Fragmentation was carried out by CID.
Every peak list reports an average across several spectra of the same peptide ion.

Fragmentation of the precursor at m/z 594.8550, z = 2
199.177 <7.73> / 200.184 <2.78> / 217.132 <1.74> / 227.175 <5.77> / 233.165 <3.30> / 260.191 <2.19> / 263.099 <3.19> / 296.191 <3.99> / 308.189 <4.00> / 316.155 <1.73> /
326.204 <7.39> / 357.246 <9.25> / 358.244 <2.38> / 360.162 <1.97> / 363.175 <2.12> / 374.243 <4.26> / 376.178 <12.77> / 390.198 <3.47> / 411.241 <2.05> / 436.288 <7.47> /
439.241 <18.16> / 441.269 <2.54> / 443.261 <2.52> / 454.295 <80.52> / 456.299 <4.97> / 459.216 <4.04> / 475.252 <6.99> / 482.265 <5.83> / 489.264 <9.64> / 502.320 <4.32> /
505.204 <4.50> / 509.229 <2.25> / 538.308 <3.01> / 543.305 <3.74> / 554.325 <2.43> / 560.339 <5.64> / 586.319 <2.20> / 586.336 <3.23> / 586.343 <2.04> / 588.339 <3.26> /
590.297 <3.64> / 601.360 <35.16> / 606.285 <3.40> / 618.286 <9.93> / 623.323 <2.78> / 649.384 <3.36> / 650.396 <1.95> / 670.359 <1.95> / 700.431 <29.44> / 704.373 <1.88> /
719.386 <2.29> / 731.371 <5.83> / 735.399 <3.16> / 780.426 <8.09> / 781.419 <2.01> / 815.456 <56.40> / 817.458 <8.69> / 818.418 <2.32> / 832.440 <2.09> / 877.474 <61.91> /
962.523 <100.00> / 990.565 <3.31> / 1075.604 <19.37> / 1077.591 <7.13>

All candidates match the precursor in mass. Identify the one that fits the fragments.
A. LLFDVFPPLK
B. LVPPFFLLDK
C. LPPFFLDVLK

A, i.e. LLFDVFPPLK.

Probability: 99%
What each peak is: a2+ at 199.177, a2+ M+1 at 200.184, b2+ at 227.175, y2+ at 260.191, int(FD) at 263.099, int(PPL) at 308.189, y3+ at 357.246, y3+ M+1 at 358.244, b3+ at 374.243, int(LFD) at 376.178, y4-H2O+ at 436.288, y4+ at 454.295, int(DVFP) at 459.216, int(LFDV) at 475.252, b4+ at 489.264, int(FDVF) at 509.229, y9++ at 538.308, a5+ at 560.339, p-NH3++ at 586.343, b5+ at 588.339, y5+ at 601.360, y6+ at 700.431, b6+ at 735.399, y7+ at 815.456, b7+ at 832.440, y8+ at 962.523, y9+ at 1075.604